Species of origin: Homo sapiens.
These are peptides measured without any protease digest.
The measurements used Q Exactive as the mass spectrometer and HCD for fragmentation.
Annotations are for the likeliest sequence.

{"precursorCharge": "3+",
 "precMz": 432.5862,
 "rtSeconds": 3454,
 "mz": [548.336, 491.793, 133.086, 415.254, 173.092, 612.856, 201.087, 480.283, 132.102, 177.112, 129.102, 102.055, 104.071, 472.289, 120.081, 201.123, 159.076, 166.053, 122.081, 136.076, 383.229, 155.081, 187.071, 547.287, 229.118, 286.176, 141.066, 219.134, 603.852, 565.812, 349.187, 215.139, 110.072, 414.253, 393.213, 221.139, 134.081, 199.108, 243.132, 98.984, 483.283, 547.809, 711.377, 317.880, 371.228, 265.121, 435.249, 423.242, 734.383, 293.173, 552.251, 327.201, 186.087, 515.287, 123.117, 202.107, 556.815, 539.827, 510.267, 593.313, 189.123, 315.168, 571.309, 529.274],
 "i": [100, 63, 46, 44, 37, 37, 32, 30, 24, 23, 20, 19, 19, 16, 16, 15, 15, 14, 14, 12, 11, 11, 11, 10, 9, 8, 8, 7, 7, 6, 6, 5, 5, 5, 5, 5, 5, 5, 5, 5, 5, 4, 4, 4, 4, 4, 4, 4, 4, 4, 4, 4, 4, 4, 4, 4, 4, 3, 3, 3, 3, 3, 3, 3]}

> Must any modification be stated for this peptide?
No modification to report.

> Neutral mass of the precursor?
The value is 1294.737 Da, the product of (m/z − 1.00728) and 3.

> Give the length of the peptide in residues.
Number of residues: 12.

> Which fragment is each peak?
y1 = 132.102 | y2 = 219.134 | y4 = 472.289 | y9^2 = 491.793 | y10^2 = 548.336 | y11^2 = 612.856 | b2 = 201.087 | b7 = 711.377 | y2-18 = 201.123 | y9-17^2 = 483.283 | y10-17^2 = 539.827 | y11-18^2 = 603.852 | b4-18 = 393.213 | a2 = 173.092 | a3 = 286.176 | EL-28 internal = 215.139 | EL internal = 243.132 | imm(E) = 102.055

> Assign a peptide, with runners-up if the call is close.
{"AELPRGSIPRSL": 0.99}

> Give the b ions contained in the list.
b2 and b7.

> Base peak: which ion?
The peak at m/z 548.336 is the ion y10^2, which here means the last 10 residues (LPRGSIPRSL), charge 2+.

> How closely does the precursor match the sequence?
m/z (calc) = 432.5859; error = +0.8 ppm.

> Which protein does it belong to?
DNA replication licensing factor MCM6 (MCM6, Q14566), residues 213 to 224.